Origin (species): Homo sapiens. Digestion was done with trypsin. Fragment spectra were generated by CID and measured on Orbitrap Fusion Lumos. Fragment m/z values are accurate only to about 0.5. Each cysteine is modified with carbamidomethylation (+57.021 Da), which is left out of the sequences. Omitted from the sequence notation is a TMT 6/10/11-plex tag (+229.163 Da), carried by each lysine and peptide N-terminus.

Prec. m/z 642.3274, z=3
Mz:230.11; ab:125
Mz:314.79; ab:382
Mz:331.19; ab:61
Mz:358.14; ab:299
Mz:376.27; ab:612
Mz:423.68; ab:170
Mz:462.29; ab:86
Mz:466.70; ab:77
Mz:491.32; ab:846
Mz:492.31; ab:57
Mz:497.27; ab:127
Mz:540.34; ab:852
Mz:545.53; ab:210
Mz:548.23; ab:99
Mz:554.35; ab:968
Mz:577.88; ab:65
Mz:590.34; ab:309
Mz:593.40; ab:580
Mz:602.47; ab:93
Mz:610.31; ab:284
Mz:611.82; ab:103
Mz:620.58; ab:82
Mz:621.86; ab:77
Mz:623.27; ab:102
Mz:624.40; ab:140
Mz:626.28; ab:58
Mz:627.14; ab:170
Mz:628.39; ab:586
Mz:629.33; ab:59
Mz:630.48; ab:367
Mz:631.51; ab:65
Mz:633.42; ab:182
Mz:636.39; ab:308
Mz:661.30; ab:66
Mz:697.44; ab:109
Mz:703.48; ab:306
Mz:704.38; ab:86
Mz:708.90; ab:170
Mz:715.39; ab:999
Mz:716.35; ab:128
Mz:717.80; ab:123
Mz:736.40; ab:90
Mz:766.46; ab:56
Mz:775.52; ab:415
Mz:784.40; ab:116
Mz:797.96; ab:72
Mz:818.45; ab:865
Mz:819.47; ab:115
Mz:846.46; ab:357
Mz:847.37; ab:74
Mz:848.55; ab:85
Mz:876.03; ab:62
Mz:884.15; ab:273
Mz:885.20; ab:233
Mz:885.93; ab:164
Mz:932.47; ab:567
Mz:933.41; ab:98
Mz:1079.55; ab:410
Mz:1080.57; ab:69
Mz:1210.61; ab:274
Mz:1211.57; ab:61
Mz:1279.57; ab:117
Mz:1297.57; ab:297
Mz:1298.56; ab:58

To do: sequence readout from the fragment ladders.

For precursor m/z 642.3274 and charge 3+: neutral mass 1923.960 Da.

In the y series, reading runs from the C-terminus and begins at water plus a proton (19.018):
y1 376.27: +357.25 = K(+229.16)
y2 491.32: +115.05 = D
y3 628.39: +137.07 = H
y4 715.39: +87.00 = S
y5 846.46: +131.07 = M
Last y ion to MH+: 1078.51 = a gap, not read here

Starting from a proton (1.007), the b series reads from the N-terminus:
b1 331.19: +330.18 = T with the terminal +229.16
b2 462.29: +131.10 = M
b3 590.34: +128.05 = Q
b4 703.48: +113.14 = L/I
b5 818.45: +114.97 = D
b6 932.47: +114.02 = N
b7 1079.55: +147.08 = F
b8 1210.61: +131.06 = M
b9 1297.57: +86.96 = S
From the final b ion to the full peptide (MH+, water subtracted): 609.39 = a gap, not read here

The peptide assignment is TMQIDNFMSHDK, for which the calculated mass is 1923.959 Da. Caveat: nothing in these steps tells L from I.

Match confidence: very high, 99%
Assigned peaks:
  314.79 y(3)++
  331.19 b(1)+
  358.14 y(4)++ or y(1)-H2O+
  376.27 y(1)+
  423.68 y(5)++
  462.29 b(2)+
  466.70 b(6)++
  491.32 y(2)+
  492.31 y(2)+ isotope
  497.27 y(6)++
  540.34 b(7)++
  545.53 y(7)-H2O++
  554.35 y(7)++
  590.34 b(3)+
  610.31 y(3)-H2O+
  611.82 y(8)++
  628.39 y(3)+
  629.33 y(3)+ isotope
  636.39 precursor-H2O+++
  697.44 y(4)-H2O+
  703.48 b(4)+
  704.38 b(4)+ isotope
  708.90 b(10)-H2O++
  715.39 y(4)+
  716.35 y(4)+ isotope
  717.80 b(10)++
  766.46 b(11)-H2O++
  775.52 b(11)++
  797.96 y(11)++
  818.45 b(5)+
  819.47 b(5)+ isotope
  846.46 y(5)+
  847.37 y(5)+ isotope
  932.47 b(6)+
  933.41 b(6)+ isotope
  1079.55 b(7)+
  1080.57 b(7)+ isotope
  1210.61 b(8)+
  1211.57 b(8)+ isotope
  1297.57 b(9)+
  1298.56 b(9)+ isotope